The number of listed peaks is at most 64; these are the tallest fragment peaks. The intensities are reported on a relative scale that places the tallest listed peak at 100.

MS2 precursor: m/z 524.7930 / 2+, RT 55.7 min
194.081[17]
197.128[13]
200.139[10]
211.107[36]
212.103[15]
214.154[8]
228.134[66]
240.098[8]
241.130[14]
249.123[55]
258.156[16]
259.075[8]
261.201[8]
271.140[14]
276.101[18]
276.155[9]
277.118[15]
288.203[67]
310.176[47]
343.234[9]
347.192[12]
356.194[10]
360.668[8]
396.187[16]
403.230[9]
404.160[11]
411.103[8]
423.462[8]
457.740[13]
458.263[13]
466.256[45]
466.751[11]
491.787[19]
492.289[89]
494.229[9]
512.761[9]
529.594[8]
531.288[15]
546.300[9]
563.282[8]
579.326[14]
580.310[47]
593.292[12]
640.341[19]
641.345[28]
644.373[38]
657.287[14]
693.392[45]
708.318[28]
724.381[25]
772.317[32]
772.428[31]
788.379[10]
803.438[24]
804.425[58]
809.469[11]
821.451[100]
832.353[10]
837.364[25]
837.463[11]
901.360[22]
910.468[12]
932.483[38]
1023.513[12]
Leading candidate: VQQINGVYK
Match probability: 0.99
Alternative assignments: none in contention
PTMs: none
Formula: C47H77N13O14
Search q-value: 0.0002
From protein: SPOR domain-containing protein (CT1496, Q8KCC6)
Residues: 220-228
Species: Chlorobaculum tepidum
Order taken from the database: V1-Q2, N5-G6, Y8-K9
Matched peaks:
  310.176 y2
  580.310 y5
  693.392 y6
  821.451 y7
  228.134 b2
  356.194 b3
  640.341 b6
  563.282 y5-17
  804.425 y7-17
  932.483 y8-17
  466.751 y8-17^2
  211.107 b2-17
  200.139 a2
  271.140 internal NGV
Probably mixed in: M(+15.99)QQLQDLR (2+), giving b2 276.101, y2 288.203, y3 403.230, b3 404.160, y4 531.288, y5 644.373, y6 772.428

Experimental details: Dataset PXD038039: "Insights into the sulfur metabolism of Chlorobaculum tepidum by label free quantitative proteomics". The origin of the sample is Chlorobaculum tepidum TLS. Experimental condition: material: whole cell lysate; time: 40 hours post incubation. The sample was digested using trypsin. Fragmentation by HCD.